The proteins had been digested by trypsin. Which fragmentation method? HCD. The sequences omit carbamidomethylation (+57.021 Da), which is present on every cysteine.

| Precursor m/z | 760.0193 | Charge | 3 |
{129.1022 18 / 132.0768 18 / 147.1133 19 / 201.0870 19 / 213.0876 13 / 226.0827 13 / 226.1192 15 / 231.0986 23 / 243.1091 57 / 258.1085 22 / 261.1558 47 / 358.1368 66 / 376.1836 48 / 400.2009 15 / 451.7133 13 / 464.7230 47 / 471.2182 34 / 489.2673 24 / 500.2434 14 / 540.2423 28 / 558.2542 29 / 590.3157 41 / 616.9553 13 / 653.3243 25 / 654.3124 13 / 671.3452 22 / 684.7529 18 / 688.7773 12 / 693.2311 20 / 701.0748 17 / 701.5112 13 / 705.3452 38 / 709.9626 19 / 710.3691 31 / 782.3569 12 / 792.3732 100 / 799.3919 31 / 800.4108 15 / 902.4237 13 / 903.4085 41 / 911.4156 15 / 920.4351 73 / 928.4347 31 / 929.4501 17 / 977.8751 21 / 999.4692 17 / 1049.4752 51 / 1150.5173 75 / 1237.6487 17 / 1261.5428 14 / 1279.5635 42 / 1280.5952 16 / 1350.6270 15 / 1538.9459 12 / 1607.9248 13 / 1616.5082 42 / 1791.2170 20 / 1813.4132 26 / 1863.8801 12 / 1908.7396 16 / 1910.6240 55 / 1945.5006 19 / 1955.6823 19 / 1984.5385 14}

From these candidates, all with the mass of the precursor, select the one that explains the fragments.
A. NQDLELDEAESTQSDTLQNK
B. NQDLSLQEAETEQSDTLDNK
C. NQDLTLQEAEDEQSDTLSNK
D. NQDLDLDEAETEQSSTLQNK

B; NQDLSLQEAETEQSDTLDNK. The b and y ion matches total 5 for A, 19 for B, 5 for C and 5 for D.

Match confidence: 0.99
Peak assignments:
m/z 129.1022: y1-H2O
m/z 147.1133: y1
m/z 201.0870: internal EA
m/z 213.0876: internal ET-H2O
m/z 226.0827: b2-NH3
m/z 231.0986: internal ET
m/z 243.1091: b2
m/z 258.1085: internal QE
m/z 261.1558: y2
m/z 358.1368: b3
m/z 376.1836: y3
m/z 451.7133: y8-H2O²⁺
m/z 471.2182: b4
m/z 489.2673: y4
m/z 540.2423: b5-H2O
m/z 558.2542: b5
m/z 590.3157: y5
m/z 653.3243: b6-H2O
m/z 654.3124: b6-NH3
m/z 671.3452: b6
m/z 705.3452: y6
m/z 782.3569: b7-NH3
m/z 792.3732: y7
m/z 799.3919: b7
m/z 902.4237: y8-H2O
m/z 903.4085: y8-NH3
m/z 911.4156: b8-NH3
m/z 920.4351: y8
m/z 928.4347: b8
m/z 999.4692: b9
m/z 1049.4752: y9
m/z 1150.5173: y10
m/z 1261.5428: y11-H2O
m/z 1279.5635: y11